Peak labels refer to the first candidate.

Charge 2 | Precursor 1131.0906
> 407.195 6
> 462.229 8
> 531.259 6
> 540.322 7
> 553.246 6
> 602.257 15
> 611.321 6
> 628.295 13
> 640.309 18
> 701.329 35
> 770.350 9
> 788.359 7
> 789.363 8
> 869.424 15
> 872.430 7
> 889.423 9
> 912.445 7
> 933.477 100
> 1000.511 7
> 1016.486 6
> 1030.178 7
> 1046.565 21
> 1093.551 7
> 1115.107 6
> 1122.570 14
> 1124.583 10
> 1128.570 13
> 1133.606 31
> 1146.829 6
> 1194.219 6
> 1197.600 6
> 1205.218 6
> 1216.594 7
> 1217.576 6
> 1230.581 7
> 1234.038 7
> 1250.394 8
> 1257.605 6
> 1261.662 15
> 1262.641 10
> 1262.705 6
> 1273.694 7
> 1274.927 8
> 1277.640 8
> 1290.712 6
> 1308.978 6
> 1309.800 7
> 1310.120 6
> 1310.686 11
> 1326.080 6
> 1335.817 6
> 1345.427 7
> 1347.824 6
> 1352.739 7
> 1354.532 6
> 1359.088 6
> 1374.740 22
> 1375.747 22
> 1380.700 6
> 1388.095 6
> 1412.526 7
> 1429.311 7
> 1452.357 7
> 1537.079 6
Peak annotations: 462.23 -> y4 | 602.26 -> b6 | 701.33 -> b7 | 770.35 -> b8-H2O | 788.36 -> b8 | 869.42 -> b9-H2O | 933.48 -> y8 | 1000.51 -> b10 | 1046.57 -> y9 | 1093.55 -> y20-H2O^2 | 1122.57 -> precursor-NH3^2 | 1128.57 -> b11 | 1133.61 -> y10 | 1197.60 -> b12-H2O | 1261.66 -> y11 | 1310.69 -> b13-H2O | 1374.74 -> y12 | 1375.75 -> y12 13C
Peptide call: GC(cam)LAEAVSVIQSIPIFNETGR
Confidence: 90%
Chemical formula: C98H161N27O32S
Calculated mass: 2260.1522 Da
Precursor error: +6.4 ppm
Explained intensity: 52%
Backbone bonds with an ion: 9 of 20
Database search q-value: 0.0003
Taxon: Homo sapiens
Termini: one end was not made by the enzyme
Residues whose order the peaks leave open: G1-A6, P14-N17, E18-R21

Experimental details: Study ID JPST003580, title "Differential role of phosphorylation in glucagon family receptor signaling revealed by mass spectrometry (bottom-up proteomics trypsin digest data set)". The sample is from Homo sapiens. The sample: strain: FreeStyle 293-F; material: cells; treatment: vehicle (DMSO); time: 10 min. The digestion used trypsin.